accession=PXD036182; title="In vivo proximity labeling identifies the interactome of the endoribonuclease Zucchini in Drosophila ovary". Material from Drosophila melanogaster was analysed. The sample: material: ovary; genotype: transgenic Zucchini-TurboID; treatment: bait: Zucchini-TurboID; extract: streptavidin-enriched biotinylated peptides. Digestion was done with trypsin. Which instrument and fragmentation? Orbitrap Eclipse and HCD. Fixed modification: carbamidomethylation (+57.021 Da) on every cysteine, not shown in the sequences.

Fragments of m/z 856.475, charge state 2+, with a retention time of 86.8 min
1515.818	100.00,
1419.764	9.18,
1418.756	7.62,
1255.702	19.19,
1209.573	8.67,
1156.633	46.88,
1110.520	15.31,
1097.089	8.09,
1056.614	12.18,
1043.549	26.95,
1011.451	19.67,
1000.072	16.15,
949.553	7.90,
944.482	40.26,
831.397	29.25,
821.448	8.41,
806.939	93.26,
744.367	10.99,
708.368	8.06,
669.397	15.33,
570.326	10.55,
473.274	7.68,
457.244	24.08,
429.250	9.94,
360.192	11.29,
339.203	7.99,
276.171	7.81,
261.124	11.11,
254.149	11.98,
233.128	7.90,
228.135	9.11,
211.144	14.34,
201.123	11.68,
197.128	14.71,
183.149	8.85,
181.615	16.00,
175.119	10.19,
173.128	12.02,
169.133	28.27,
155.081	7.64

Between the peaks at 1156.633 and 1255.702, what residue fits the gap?
Observed difference: 99.069. Matching residue: valine (V). Residue mass: 99.068.

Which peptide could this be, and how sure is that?
  VPPYVLVLSAFTSYR [high]

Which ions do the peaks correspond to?
169.133 is a2, 173.128 is int. LS-CO, 175.119 is y1, 197.128 is b2, 201.123 is int. LS, 233.128 is int. PY-CO, 261.124 is int. PY, 276.171 is b3-H2O, 360.192 is int. PYV, 429.250 is a4, 457.244 is b4, 473.274 is int. PYVL, 570.326 is int. PPYVL, 669.397 is b6, 744.367 is y6, 806.939 is y14(2+), 831.397 is y7, 944.482 is y8, 1043.549 is y9, 1156.633 is y10, 1255.702 is y11, 1418.756 is y12, 1419.764 is y12 iso1, 1515.818 is y13

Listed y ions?
y1, y6, y7, y8, y9, y10, y11, y12, y13 and y14.

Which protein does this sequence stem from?
Dolichyl-P-Man:Man5GlcNAc2-PP-dolichol alpha-1,3-mannosyltransferase l(2)not2 (l(2)not2, P82149), residues 152 to 166; it is shared, with other genes numbering 2.

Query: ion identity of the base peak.
m/z 1515.818 is y13: the last 13 residues (PYVLVLSAFTSYR), charge 1+.